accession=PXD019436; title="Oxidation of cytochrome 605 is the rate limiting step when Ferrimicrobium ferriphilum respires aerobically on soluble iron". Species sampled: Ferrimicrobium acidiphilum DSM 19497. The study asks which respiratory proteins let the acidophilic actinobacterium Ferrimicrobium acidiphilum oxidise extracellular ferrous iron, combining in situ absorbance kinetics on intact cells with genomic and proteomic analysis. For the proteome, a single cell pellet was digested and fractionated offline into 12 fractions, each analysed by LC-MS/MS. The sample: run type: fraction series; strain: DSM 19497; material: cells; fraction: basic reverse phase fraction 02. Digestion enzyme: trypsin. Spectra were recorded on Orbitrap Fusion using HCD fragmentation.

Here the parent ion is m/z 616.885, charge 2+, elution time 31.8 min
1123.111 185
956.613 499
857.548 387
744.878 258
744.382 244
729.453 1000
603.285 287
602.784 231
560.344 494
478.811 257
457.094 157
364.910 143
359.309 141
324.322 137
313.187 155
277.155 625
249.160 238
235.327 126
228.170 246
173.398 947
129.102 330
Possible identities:
1. IYVKPITLTGK 0.90
Elemental formula: C59H101N13O15
Bonds covered: 4 of 10
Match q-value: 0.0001
Neutral mass: 1231.755 Da
Ion assignments: y7 at 729.453 | b2 at 277.155 | y9 at 956.613 | y10 2+ at 560.344 | y8 at 857.548 | y1-H2O at 129.102 | y9 2+ at 478.811 | internal-VK at 228.170 | a2 at 249.160